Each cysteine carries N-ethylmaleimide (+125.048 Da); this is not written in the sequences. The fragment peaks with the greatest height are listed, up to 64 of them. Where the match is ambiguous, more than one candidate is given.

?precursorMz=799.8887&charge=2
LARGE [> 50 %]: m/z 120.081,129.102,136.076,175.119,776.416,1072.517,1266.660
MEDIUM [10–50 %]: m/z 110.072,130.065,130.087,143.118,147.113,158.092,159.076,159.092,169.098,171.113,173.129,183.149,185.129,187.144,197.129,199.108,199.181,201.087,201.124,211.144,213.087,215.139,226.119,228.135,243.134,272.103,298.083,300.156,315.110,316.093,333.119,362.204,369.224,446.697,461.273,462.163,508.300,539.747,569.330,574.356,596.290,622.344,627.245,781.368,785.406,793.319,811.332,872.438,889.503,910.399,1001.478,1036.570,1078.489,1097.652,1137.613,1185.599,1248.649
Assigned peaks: y1 = 147.113, y4 = 362.204, y5 = 461.273, y6 = 574.356, y8 = 776.416, y9 = 889.503, y10 = 1036.570, y11 = 1137.613, y12 = 1266.660, b2 = 333.119, b3 = 462.163, b7 = 910.399, y1-H2O = 129.102, y1-NH3 = 130.087, y12-H2O = 1248.649, b2-H2O = 315.110, b2-NH3 = 316.093, internal VGA = 228.135, imm F = 120.081, imm W = 159.092
Candidate: NW(diox)ETFISDIVGASK, probability 0.90
Matched intensity: 40% | Backbone bonds with an ion: 10 of 13 | Organism: Drosophila melanogaster | Order taken from the database: N1-W2, G11-S13

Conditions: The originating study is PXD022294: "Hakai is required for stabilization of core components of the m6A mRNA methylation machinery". The origin of the sample is Drosophila melanogaster. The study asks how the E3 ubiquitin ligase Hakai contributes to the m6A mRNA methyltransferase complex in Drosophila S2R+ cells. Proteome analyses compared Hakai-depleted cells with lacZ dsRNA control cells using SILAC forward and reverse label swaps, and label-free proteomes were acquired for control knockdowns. The sample: strain: S2R+; material: cells; genotype: control knockdown (lacZ dsRNA). Digestion of the proteins employed trypsin. Fragmentation was carried out by HCD, with Q Exactive Plus as the instrument.